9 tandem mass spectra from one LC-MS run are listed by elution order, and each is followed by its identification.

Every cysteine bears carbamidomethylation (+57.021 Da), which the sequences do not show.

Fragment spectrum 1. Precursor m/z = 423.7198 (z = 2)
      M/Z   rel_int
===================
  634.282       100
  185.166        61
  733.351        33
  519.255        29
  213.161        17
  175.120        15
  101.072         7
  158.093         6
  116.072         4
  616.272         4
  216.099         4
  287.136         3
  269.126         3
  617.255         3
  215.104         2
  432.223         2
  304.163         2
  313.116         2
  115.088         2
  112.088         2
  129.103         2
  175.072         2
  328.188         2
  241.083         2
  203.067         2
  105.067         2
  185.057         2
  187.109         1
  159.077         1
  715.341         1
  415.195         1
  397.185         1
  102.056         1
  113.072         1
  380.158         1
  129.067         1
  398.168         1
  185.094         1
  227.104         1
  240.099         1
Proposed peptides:
1) IVDSQER (almost certain)
From protein: BMA-TLN-1, isoform a (bma-tln-1, A0A0J9Y905)
Organism: Brugia malayi
What each peak is: y1 at 175.120; y2 at 304.163; y3 at 432.223; y4 at 519.255; y5 at 634.282; y6 at 733.351; b2 at 213.161; b3 at 328.188; y1-NH3 at 158.093; y2-NH3 at 287.136; y3-NH3 at 415.195; y5-H2O at 616.272; y5-NH3 at 617.255; y6-H2O at 715.341; a2 at 185.166; internal DS-CO at 175.072; internal DS-H2O at 185.057; internal VD-CO at 187.109; internal DS at 203.067; internal VD at 215.104; internal SQ at 216.099; immonium Q at 101.072; immonium E at 102.056; immonium R-NH3 at 112.088

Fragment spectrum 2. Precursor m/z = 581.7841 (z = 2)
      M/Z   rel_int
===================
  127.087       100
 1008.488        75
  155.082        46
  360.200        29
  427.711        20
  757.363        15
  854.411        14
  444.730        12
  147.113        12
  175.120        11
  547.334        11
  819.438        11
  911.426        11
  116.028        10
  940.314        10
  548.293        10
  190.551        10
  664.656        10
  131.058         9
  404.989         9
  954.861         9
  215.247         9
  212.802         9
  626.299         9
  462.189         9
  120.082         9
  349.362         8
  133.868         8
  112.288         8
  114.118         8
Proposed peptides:
1) GPPGPPGQDGQR (almost certain)
From protein: Bm2854 (Bm2854, A0A0K0J7S1)
Organism: Brugia malayi
What each peak is: y1 at 175.120; y3 at 360.200; y7 at 757.363; y8 at 854.411; y8 2+ at 427.711; y9 at 911.426; y10 at 1008.488; b2 at 155.082; a2 at 127.087

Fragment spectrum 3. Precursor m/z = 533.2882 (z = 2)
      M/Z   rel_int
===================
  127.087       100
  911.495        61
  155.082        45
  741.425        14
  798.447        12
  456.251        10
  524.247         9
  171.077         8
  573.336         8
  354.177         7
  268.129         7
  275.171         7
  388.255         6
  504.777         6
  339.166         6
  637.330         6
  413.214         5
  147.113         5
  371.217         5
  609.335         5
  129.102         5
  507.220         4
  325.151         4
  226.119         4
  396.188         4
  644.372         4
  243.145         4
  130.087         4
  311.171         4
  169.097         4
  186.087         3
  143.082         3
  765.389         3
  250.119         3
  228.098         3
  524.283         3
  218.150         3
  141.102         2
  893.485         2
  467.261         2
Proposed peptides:
1) GPIGPPGQSGAK (highly likely)
From protein: Collagen protein 99, putative (Bma-col-99, A0A4E9EVA7)
Organism: Brugia malayi
What each peak is: y1 at 147.113; y2 at 218.150; y3 at 275.171; y10 at 911.495; y10 2+ at 456.251; y11 2+ at 504.777; b2 at 155.082; y1-H2O at 129.102; y1-NH3 at 130.087; y10-H2O at 893.485; a2 at 127.087; precursor-H2O 2+ at 524.283; internal GQ at 186.087; internal PPGQSG at 524.247

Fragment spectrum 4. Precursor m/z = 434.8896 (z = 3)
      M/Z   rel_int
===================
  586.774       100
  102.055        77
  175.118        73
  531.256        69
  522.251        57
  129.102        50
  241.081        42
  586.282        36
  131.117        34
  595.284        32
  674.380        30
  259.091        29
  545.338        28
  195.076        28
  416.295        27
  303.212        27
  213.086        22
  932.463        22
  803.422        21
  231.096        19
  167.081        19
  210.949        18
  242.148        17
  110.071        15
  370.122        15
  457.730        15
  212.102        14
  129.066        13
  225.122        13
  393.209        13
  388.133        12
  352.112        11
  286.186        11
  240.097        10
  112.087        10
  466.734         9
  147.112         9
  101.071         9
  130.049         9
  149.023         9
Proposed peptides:
1) IQEEEEELKR (almost certain)
What each peak is: y1 at 175.118; y2 at 303.212; y3 at 416.295; y4 at 545.338; y5 at 674.380; y6 at 803.422; y7 at 932.463; y7 2+ at 466.734; y8 2+ at 531.256; y9 2+ at 595.284; b2 at 242.148; y2-NH3 at 286.186; y6-H2O 2+ at 393.209; y7-H2O 2+ at 457.730; y8-H2O 2+ at 522.251; y9-H2O 2+ at 586.282; y9-NH3 2+ at 586.774; b2-NH3 at 225.122; internal EE-CO at 231.096; internal EE-H2O at 241.081; internal EE at 259.091; internal EEE-H2O at 370.122; internal EEE at 388.133; immonium Q at 101.071; immonium E at 102.055; immonium R-NH3 at 112.087

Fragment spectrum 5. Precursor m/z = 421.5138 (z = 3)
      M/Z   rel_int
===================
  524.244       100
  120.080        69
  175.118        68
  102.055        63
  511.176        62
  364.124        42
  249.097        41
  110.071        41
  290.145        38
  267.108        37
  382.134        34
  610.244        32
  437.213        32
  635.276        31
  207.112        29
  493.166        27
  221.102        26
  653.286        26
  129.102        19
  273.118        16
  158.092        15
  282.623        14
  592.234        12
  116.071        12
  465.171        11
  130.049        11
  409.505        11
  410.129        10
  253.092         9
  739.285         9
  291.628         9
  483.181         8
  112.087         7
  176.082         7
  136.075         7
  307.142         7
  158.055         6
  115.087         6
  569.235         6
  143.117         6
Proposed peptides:
1) EHDEVESFDR (almost certain)
From protein: Uncharacterized protein (Bm630, A0A4E9EXP0)
Organism: Brugia malayi
What each peak is: y1 at 175.118; y2 at 290.145; y3 at 437.213; y4 at 524.244; y5 at 653.286; b2 at 267.108; b3 at 382.134; b4 at 511.176; b5 at 610.244; b6 at 739.285; y1-NH3 at 158.092; y2-NH3 at 273.118; y5-H2O at 635.276; b2-H2O at 249.097; b3-H2O at 364.124; b4-H2O at 493.166; b5-H2O at 592.234; a1 at 102.055; a4 at 483.181; internal HD at 253.092; immonium H at 110.071; immonium R-NH3 at 112.087; immonium F at 120.080

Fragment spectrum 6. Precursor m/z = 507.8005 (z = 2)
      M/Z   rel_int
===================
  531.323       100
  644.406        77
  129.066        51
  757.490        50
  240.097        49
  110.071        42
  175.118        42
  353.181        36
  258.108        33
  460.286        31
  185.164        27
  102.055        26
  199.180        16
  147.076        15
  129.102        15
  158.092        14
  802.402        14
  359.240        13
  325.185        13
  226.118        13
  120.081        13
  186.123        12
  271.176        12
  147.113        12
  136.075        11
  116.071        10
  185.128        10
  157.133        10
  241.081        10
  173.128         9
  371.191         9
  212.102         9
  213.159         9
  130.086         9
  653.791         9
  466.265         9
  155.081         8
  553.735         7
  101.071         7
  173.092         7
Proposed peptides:
1) EQIIATALR (almost certain)
What each peak is: y1 at 175.118; y3 at 359.240; y4 at 460.286; y5 at 531.323; y6 at 644.406; y7 at 757.490; b2 at 258.108; b3 at 371.191; y1-NH3 at 158.092; y2-NH3 at 271.176; b2-H2O at 240.097; b2-NH3 at 241.081; b3-H2O at 353.181; b4-H2O at 466.265; a1 at 102.055; internal AT-H2O at 155.081; internal IA-CO at 157.133; internal AT at 173.092; internal IA at 185.128; immonium Q at 101.071

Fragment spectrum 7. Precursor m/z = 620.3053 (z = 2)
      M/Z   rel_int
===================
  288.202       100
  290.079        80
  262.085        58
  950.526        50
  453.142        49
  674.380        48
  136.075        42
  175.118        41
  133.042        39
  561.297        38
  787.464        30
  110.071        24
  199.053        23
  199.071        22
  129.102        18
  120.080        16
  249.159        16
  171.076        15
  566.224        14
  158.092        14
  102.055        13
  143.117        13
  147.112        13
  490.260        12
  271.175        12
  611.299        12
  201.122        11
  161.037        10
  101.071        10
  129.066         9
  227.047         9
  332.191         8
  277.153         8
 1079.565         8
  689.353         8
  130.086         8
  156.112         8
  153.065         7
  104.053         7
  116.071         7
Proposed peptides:
1) CEYLLASDLR (almost certain)
What each peak is: y1 at 175.118; y2 at 288.202; y4 at 490.260; y5 at 561.297; y6 at 674.380; y7 at 787.464; y8 at 950.526; y9 at 1079.565; b2 at 290.079; b3 at 453.142; b4 at 566.224; y1-NH3 at 158.092; y2-NH3 at 271.175; a1 at 133.042; a2 at 262.085; precursor-H2O 2+ at 611.299; internal YL-CO at 249.159; internal YL at 277.153; immonium E at 102.055; immonium Y at 136.075

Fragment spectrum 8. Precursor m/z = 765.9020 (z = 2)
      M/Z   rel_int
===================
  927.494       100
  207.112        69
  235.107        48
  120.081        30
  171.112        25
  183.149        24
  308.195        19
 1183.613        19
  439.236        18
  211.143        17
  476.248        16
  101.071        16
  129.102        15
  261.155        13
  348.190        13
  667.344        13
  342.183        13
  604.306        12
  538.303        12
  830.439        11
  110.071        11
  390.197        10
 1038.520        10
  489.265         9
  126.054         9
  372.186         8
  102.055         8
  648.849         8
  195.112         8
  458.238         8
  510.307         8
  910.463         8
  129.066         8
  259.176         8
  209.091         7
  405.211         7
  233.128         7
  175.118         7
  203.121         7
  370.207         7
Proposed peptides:
1) SFLGAQPPIMVENK (almost certain)
What each peak is: y2 at 261.155; y3 at 390.197; y4 at 489.265; y7 at 830.439; y8 at 927.494; y11 at 1183.613; y12 2+ at 648.849; b2 at 235.107; b3 at 348.190; b4 at 405.211; b5 at 476.248; b6 at 604.306; y1-H2O at 129.102; y3-H2O at 372.186; y8-NH3 at 910.463; y9-NH3 at 1038.520; b5-H2O at 458.238; a2 at 207.112; internal GA at 129.066; internal LG at 171.112; internal PI-CO at 183.149; internal PP at 195.112; internal PI at 211.143; internal PPI at 308.195; internal PIM at 342.183; internal LGAQ at 370.207; internal PPIM at 439.236; internal PPIMV at 538.303; internal PPIMVE at 667.344; immonium Q at 101.071; immonium E at 102.055; immonium F at 120.081

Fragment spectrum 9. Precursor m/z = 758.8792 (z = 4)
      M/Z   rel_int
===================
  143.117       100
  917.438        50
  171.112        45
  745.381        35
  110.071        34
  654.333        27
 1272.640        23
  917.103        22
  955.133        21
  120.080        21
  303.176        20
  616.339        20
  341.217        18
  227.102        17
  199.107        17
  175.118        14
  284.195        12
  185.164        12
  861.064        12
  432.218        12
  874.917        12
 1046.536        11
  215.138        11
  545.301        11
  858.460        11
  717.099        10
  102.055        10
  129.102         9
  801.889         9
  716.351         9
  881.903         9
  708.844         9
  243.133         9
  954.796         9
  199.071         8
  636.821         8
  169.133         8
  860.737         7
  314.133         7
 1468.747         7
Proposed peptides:
1) GIIGIEDEDNWHGKPVPESTIEAIEQR (almost certain)
From protein: Transketolase (bma-tkt-1, A0A0K0IYT1)
Organism: Brugia malayi
What each peak is: y1 at 175.118; y2 at 303.176; y3 at 432.218; y4 at 545.301; y5 at 616.339; y6 at 745.381; y7 at 858.460; y9 at 1046.536; y11 at 1272.640; y11 2+ at 636.821; y13 at 1468.747; y24 3+ at 917.103; y25 3+ at 954.796; y25 4+ at 716.351; b2 at 171.112; b3 at 284.195; b4 at 341.217; a2 at 143.117; internal PE-CO at 199.107; internal TI at 215.138; internal PE at 227.102; internal IE at 243.133; internal PES at 314.133; immonium E at 102.055; immonium H at 110.071; y24 3+ isotope at 917.438; y25 3+ isotope at 955.133

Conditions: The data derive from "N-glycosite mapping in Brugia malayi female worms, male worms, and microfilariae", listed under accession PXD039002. Sample species: Brugia malayi. Sample conditions: material: whole worms; time: adult male; treatment: PNGase F deglycosylation in 18O water; extract: total tryptic peptides (no enrichment). The proteins were cleaved with trypsin. The peptides were measured on Q Exactive.